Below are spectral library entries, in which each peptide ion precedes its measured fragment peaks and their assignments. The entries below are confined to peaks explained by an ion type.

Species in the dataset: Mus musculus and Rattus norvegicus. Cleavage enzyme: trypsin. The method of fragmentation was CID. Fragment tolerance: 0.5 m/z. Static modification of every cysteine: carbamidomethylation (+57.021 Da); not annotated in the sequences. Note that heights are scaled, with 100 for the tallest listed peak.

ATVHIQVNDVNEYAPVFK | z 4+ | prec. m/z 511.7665
244.03	12	a3
294.13	14	y2
484.20	46	y8^2
490.29	16	y4
539.22	23	b10^2
561.32	64	y5
562.32	11	y5 13C
596.48	33	b11^2
650.21	15	b6
660.94	100	b12^2
724.40	52	y6
725.43	20	y6 13C
749.54	13	b7
853.59	11	y7
978.56	11	b9
Confidence: 0.99

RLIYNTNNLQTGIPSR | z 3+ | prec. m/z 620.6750
359.23	79	y3
383.25	11	b3
472.27	15	y4
495.27	44	b8^2
529.27	71	y5
546.41	12	b4
551.83	100	b9^2
630.42	57	y6
657.60	21	b11-18^2 or y12^2
660.48	12	b5
666.43	38	b11^2
686.04	28	b12-18^2
694.96	26	b12^2
740.47	34	y7-18
742.65	59	b13-18^2
751.46	65	b13^2
758.44	58	y7
875.62	12	b7
989.61	19	b8
1102.73	17	b9
Confidence: 0.99